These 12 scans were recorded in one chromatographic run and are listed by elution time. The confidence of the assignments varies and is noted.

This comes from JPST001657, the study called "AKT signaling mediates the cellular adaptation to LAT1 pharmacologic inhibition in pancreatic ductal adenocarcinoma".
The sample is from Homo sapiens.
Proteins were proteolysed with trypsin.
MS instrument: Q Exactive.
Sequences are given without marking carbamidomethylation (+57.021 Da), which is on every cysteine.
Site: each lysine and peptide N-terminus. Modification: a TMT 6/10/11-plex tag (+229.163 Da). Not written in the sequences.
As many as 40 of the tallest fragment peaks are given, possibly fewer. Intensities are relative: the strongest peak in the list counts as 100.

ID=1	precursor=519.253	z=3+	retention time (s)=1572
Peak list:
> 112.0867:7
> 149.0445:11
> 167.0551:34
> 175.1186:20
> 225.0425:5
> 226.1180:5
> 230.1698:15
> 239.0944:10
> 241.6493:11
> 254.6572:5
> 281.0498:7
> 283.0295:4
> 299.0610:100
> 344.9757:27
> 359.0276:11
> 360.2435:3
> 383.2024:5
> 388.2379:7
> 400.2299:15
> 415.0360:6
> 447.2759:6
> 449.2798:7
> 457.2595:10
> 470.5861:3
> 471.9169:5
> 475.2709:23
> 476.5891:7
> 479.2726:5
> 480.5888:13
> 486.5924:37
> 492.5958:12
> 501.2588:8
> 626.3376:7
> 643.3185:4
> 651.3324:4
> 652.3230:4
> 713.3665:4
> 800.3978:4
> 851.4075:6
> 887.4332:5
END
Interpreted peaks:
175.1186 y1 +R
400.2299 y3 +PQ
501.2588 y9++
388.2379 b2 +GT
383.2024 y3-NH3
626.3376 y5-NH3
713.3665 y6-NH3
800.3978 y7-NH3
887.4332 y8-NH3
457.2595 b3-H3PO4
360.2435 a2
486.5924 parent-H3PO4+++
112.0867 imm. R-NH3
230.1698 intact tag
Best match: GTS(+79.97)PSSSSRPQR
Estimated probability: 0.85
Other possibilities: GTSPS(+79.97)SSSRPQR 0.05
Localization is not certain.

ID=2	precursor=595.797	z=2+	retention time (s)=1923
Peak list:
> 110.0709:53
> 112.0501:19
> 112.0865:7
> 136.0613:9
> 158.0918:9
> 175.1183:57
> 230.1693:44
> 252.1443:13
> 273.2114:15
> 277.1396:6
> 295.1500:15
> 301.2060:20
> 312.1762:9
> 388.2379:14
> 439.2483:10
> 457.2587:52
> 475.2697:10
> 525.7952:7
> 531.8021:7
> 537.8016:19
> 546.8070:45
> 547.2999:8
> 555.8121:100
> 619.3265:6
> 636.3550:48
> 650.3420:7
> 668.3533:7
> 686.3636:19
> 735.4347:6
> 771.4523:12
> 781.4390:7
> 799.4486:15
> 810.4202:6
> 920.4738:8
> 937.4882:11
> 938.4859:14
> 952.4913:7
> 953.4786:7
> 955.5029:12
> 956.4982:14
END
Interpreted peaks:
175.1183 y1 +R
312.1762 y2 +H
636.3550 y5 +PNL
301.2060 b1 +A
388.2379 b2 +S
158.0918 y1-NH3
295.1500 y2-NH3
619.3265 y5-NH3
457.2587 b3-H3PO4
668.3533 b5-H3PO4
781.4390 b6-H3PO4
273.2114 a1
546.8070 parent-H3PO4++
110.0709 imm. H
112.0865 imm. R-NH3
230.1693 intact tag
Best match: ASS(+79.97)PNLHR
Estimated probability: 0.99

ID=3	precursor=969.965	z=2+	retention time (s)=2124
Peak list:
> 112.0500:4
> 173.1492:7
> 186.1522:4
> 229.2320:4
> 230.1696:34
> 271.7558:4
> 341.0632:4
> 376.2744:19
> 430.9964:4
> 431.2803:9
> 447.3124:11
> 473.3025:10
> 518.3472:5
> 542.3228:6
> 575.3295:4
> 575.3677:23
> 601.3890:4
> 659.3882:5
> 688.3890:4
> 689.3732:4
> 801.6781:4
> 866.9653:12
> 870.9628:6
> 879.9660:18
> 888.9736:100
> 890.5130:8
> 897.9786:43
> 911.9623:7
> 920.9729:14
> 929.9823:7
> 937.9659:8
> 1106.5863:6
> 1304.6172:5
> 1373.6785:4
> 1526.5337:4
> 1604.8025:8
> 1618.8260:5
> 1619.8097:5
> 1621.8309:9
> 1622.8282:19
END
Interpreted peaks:
376.2744 y1 +K
447.3124 y2 +A
518.3472 y3 +A
473.3025 b2 +SR
689.3732 b4 +SE
601.3890 y4-CH4SO
890.5130 y7-CH4SO
542.3228 b3-H2O
920.9729 parent-H3PO4++
937.9659 parent-CH4SO++
230.1696 intact tag
Best match: SRSES(+79.97)ETSTM(+15.99)AAK
Estimated probability: 0.30
Other possibilities: SRSESET(+79.97)STM(+15.99)AAK 0.20; SRSESETS(+79.97)TM(+15.99)AAK 0.20; SRSESETST(+79.97)M(+15.99)AAK 0.10
Localization is not certain.

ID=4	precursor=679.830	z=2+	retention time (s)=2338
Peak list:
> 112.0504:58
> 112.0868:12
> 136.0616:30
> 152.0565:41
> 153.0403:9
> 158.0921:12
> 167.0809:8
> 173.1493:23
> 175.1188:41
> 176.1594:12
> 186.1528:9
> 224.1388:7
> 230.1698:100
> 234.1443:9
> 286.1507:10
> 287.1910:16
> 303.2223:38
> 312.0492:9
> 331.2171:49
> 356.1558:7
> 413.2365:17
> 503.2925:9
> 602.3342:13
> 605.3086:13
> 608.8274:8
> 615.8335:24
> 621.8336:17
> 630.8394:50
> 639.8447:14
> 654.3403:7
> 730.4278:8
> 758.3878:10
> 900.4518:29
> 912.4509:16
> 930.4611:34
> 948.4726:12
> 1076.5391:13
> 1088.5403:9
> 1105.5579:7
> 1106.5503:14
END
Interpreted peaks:
175.1188 y1 +R
503.2925 y4 +LSQ
331.2171 b1 +T
602.3342 b4 +PSS
158.0921 y1-NH3
286.1507 y2-NH3
930.4611 y9-H3PO4
758.3878 b6-H3PO4
303.2223 a1
630.8394 parent-H3PO4++
112.0868 imm. R-NH3
230.1698 intact tag
Best match: TPSSSS(+79.97)LSQR
Estimated probability: 0.55
Other possibilities: TPSSS(+79.97)SLSQR 0.30
Localization is not certain.

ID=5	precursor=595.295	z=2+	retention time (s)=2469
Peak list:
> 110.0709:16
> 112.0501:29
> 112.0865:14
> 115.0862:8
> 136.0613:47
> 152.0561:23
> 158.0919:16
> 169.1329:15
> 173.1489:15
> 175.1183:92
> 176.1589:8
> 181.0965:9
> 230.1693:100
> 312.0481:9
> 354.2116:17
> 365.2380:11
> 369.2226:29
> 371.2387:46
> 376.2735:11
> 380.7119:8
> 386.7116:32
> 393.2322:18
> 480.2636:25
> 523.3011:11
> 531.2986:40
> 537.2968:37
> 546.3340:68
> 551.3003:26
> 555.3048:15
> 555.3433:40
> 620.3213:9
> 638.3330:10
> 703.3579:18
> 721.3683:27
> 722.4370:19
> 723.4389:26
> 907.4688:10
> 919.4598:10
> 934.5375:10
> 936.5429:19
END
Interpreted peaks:
175.1183 y1 +R
371.2387 y3 +PV
393.2322 b1 +Y
480.2636 b2 +S
551.3003 b3 +A
638.3330 b4 +S
158.0919 y1-NH3
354.2116 y3-NH3
620.3213 b4-H2O
721.3683 b5-H3PO4
365.2380 a1
523.3011 a3
112.0865 imm. R-NH3
230.1693 intact tag
Best match: YSAST(+79.97)PVR
Estimated probability: 0.95

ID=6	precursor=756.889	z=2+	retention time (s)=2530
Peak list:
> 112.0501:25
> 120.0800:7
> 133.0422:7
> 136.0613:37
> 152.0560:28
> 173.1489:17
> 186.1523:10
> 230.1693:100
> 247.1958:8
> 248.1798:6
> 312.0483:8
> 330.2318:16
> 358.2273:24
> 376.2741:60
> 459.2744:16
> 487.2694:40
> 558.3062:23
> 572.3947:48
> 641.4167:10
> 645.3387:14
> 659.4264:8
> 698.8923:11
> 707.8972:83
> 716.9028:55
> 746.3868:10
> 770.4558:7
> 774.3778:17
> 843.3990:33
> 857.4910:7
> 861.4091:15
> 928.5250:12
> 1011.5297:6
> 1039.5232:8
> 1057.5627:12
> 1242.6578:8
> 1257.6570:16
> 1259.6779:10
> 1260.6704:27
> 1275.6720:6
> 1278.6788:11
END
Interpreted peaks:
376.2741 y1 +K
572.3947 y3 +PV
358.2273 b1 +Q
487.2694 b2 +E
558.3062 b3 +A
645.3387 b4 +S
774.3778 b5 +E
641.4167 y4-H3PO4
770.4558 y5-H3PO4
857.4910 y6-H3PO4
928.5250 y7-H3PO4
1057.5627 y8-H3PO4
843.3990 b6-H3PO4
1039.5232 b8-H3PO4
330.2318 a1
459.2744 a2
746.3868 a5
707.8972 parent-H3PO4++
230.1693 intact tag
Best match: QEASES(+79.97)PVK
Estimated probability: 0.99

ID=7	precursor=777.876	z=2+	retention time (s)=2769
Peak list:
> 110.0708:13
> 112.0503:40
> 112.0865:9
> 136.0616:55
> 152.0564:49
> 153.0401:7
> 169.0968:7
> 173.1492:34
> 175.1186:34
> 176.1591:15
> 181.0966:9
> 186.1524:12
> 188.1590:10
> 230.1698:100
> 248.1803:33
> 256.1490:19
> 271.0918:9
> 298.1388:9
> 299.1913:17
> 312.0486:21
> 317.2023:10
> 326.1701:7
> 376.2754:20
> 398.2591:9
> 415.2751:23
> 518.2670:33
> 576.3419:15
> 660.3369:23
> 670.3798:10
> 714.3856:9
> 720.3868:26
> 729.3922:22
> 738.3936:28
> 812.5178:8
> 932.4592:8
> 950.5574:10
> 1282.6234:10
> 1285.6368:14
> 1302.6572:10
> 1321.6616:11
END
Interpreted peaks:
175.1186 y1 +R
518.2670 y4 +QSQ
398.2591 b2-H3PO4
112.0865 imm. R-NH3
230.1698 intact tag
Best match: S(+79.97)VQANLDQSQR
Estimated probability: 0.90

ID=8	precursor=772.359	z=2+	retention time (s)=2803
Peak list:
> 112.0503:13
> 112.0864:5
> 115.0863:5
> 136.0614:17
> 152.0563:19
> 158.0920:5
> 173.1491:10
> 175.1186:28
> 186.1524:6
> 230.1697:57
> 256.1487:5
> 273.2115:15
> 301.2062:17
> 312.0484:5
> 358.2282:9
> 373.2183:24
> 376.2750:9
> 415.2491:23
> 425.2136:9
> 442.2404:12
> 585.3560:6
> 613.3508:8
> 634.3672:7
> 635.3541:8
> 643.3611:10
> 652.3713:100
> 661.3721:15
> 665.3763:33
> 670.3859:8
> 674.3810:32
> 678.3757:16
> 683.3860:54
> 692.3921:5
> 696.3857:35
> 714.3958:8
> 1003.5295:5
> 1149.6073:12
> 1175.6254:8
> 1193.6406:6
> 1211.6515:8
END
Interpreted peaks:
175.1186 y1 +R
373.2183 y3 +PT
301.2062 b1 +A
358.2282 b2 +G
415.2491 b3 +G
613.3508 b5 +PT
158.0920 y1-NH3
442.2404 y4-H3PO4
652.3713 y6-H3PO4
696.3857 b6-H3PO4
273.2115 a1
585.3560 a5
112.0864 imm. R-NH3
230.1697 intact tag
Best match: AGGPTT(+79.97)PLS(+79.97)PTR
Estimated probability: 0.98

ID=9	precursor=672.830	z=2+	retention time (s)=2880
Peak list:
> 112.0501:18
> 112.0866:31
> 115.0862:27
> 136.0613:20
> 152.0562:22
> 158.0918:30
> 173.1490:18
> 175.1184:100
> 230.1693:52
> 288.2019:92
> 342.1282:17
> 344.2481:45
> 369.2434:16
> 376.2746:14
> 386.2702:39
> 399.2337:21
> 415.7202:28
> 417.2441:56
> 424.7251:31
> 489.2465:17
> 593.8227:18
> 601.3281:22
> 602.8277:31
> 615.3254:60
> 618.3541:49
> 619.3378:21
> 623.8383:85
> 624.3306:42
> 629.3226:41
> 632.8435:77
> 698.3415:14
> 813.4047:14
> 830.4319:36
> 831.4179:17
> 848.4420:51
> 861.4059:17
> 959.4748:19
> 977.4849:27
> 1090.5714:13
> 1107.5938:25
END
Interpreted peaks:
175.1184 y1 +R
288.2019 y2 +L
417.2441 y3 +E
629.3226 y5 +PD
386.2702 b1 +R
158.0918 y1-NH3
399.2337 y3-H2O
698.3415 y6-H3PO4
861.4059 y7-H3PO4
618.3541 b3-H3PO4
830.4319 b5-H3PO4
415.7202 b5-H3PO4++
959.4748 b6-H3PO4
623.8383 parent-H3PO4++
342.1282 PDE internal
112.0866 imm. R-NH3
230.1693 intact tag
Best match: RYS(+79.97)PDELR
Estimated probability: 0.99

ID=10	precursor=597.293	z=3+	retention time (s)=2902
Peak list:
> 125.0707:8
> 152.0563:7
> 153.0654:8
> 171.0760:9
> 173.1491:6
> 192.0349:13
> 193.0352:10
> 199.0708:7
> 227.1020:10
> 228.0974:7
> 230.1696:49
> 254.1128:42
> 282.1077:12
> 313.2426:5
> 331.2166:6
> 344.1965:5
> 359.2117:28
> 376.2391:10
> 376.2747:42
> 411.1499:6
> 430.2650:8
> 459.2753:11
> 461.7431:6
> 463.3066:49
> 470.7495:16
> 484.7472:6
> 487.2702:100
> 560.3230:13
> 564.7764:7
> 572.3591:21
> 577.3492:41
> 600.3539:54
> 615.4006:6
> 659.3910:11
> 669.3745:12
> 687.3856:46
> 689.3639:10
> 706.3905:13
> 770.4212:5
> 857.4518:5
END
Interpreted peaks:
376.2747 y1 +K
463.3066 y2 +S
577.3492 y3 +N
706.3905 y4 +E
359.2117 b1 +E
487.2702 b2 +Q
600.3539 b3 +L
687.3856 b4 +S
560.3230 y3-NH3
689.3639 y4-NH3
669.3745 b4-H2O
770.4212 b5-H2O
857.4518 b6-H3PO4
331.2166 a1
459.2753 a2
572.3591 a3
659.3910 a4
230.1696 intact tag
Best match: EQLSTS(+79.97)EENSK
Estimated probability: 0.65
Other possibilities: EQLST(+79.97)SEENSK 0.30
Localization is not certain.

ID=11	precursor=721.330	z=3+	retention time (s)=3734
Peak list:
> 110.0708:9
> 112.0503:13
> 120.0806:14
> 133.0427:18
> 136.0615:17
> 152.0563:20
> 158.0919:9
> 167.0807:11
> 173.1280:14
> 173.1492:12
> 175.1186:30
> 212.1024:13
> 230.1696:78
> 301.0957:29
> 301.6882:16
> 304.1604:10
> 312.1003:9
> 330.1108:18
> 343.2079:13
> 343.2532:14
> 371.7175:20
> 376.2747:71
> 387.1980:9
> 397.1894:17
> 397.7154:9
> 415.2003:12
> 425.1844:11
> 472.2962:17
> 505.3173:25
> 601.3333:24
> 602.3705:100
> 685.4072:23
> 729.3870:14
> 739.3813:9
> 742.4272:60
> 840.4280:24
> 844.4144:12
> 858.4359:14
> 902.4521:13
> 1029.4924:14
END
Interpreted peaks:
175.1186 y1 +R
304.1604 y2 +E
343.2532 b1 +L
472.2962 b2 +E
601.3333 b3 +E
158.0919 y1-NH3
387.1980 y3-CH4SO
729.3870 y6-CH4SO
844.4144 y7-CH4SO
1029.4924 y9-CH4SO
858.4359 b6-H3PO4
230.1696 intact tag
Best match: LEES(+79.97)STIGQDQTLM(+15.99)ER
Estimated probability: 0.25
Other possibilities: LEESSTIGQDQT(+79.97)LM(+15.99)ER 0.25; LEESST(+79.97)IGQDQTLM(+15.99)ER 0.20; LEESS(+79.97)TIGQDQTLM(+15.99)ER 0.20
Localization is not certain.

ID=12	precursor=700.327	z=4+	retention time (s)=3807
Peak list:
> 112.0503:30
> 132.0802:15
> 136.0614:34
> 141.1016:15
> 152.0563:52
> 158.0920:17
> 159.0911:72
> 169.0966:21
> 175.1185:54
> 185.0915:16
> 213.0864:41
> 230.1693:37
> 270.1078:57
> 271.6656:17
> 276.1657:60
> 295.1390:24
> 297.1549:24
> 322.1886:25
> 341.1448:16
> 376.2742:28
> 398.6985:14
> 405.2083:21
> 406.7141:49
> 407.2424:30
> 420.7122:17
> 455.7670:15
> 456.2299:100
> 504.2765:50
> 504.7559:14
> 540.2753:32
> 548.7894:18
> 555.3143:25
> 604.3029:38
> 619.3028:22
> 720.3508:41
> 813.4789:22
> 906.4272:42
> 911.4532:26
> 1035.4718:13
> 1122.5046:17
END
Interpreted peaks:
175.1185 y1 +R
276.1657 y2 +T
405.2083 y3 +E
504.2765 y4 +V
619.3028 y5 +D
720.3508 y6 +T
906.4272 y7 +W
1035.4718 y8 +E
1122.5046 y9 +S
420.7122 b5++
911.4532 b6 +A
456.2299 b6++
504.7559 b7++ +P
540.2753 b8++ +A
604.3029 b9++ +Q
158.0920 y1-NH3
271.6656 b3-H3PO4++
322.1886 b4-H3PO4++
813.4789 b6-H3PO4
407.2424 b6-H3PO4++
455.7670 b7-H3PO4++
555.3143 b9-H3PO4++
141.1016 AP-CO internal
169.0966 AP internal
185.0915 PD-CO internal
213.0864 PD internal
270.1078 PDG internal
297.1549 PAQ internal
341.1448 QPD internal
159.0911 imm. W
230.1693 intact tag
Best match: RSS(+79.97)TVAPAQPDGAESEWTDVETR
Estimated probability: 0.60
Other possibilities: RS(+79.97)STVAPAQPDGAESEWTDVETR 0.30; RSST(+79.97)VAPAQPDGAESEWTDVETR 0.05
Localization is not certain.